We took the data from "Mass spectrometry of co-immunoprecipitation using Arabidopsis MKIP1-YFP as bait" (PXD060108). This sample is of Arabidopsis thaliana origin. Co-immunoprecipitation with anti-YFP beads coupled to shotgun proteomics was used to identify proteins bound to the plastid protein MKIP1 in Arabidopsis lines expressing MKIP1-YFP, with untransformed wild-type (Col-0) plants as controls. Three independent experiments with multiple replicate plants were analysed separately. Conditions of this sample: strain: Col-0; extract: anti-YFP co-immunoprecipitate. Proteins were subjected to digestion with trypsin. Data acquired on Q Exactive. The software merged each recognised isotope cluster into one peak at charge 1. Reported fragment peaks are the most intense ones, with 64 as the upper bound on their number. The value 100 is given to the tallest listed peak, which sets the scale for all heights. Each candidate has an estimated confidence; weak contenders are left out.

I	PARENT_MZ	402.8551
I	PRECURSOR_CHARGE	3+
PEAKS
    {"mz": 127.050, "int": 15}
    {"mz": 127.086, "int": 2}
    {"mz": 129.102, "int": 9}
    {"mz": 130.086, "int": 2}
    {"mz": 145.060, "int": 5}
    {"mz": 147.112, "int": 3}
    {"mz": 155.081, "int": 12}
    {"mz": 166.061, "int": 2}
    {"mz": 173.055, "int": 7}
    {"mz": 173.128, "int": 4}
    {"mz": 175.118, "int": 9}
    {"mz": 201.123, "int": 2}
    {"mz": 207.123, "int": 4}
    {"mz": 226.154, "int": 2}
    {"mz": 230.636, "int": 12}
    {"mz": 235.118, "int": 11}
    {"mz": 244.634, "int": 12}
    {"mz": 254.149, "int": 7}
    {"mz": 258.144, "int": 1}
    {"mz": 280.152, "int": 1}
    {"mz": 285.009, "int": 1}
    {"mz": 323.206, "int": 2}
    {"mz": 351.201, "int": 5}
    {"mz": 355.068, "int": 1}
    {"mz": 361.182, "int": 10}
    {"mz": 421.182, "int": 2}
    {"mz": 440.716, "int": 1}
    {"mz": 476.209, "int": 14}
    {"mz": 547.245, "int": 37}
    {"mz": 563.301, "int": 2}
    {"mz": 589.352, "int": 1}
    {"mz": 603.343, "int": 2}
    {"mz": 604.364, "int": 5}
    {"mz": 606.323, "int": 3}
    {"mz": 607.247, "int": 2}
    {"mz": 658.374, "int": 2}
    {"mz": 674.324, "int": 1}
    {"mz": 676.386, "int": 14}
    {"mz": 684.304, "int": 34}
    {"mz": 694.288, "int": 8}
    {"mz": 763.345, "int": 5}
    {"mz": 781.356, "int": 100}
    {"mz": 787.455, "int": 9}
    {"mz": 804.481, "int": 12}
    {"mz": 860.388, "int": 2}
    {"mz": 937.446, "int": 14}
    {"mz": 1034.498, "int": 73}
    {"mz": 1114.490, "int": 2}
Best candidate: GDPGVPHADADR
Confidence in the match: 0.99
Error: +0.8 ppm
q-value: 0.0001
Order not fixed by the main ion series: G1-D2, A10-D11
Fragment assignments: 127.086 is int PG-CO | 145.060 is a(2) | 155.081 is int PG | 173.055 is b(2) | 175.118 is y(1) | 207.123 is int PH-CO | 235.118 is int PH | 254.149 is int PGV | 351.201 is int PGVP | 361.182 is y(3) | 421.182 is int PHAD | 440.716 is y(8)++ | 476.209 is y(4) | 547.245 is y(5) | 607.247 is int PHADAD | 684.304 is y(6) | 763.345 is y(7)-H2O | 781.356 is y(7) | 937.446 is y(9) | 1034.498 is y(10)